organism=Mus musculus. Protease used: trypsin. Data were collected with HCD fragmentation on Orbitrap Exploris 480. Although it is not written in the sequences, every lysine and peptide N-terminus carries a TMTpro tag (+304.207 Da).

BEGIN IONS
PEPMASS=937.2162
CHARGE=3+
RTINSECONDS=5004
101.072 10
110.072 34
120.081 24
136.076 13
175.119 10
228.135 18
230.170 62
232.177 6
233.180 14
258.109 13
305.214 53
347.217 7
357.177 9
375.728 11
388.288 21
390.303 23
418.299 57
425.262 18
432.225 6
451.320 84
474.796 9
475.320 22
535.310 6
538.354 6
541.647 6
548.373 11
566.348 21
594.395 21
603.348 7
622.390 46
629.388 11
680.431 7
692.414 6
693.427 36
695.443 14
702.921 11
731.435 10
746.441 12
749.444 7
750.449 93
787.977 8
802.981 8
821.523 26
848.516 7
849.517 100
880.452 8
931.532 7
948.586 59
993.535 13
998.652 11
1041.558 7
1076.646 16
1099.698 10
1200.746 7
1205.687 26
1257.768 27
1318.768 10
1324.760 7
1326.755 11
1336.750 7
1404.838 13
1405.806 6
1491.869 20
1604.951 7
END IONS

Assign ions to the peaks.
  101.072 imm Q
  120.081 imm F
  228.135 internal-VQ
  258.109 internal-QE
  305.214 intact tag
  357.177 internal-VQE
  390.303 a1
  418.299 b1
  451.320 y1
  475.320 b2
  566.348 y2
  594.395 a3
  622.390 b3
  629.388 y6++
  693.427 b4
  702.921 y7++
  746.441 y8++
  750.449 b5
  802.981 y9++
  821.523 a6
  849.517 b6
  931.532 y11++
  948.586 b7
  998.652 y3
  1076.646 b8
  1099.698 y4
  1200.746 y5
  1205.687 b9
  1257.768 y6
  1318.768 b10
  1404.838 y7
  1405.806 b11
  1491.869 y8
  1604.951 y9

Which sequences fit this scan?
LGFAGVVQEISFGTTKDK
Estimated confidence: 99%

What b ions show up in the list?
b1, b2, b3, b4, b5, b6, b7, b8, b9, b10 and b11.

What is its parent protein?
T-complex protein 1 subunit epsilon (Cct5, P80316), residues 353 to 370.

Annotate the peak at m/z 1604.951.
The peak at m/z 1604.951 comes from y9, that is, the last 9 residues (ISFGTTKDK), charge 1+.

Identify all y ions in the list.
y1, y2, y3, y4, y5, y6, y7, y8, y9 and y11.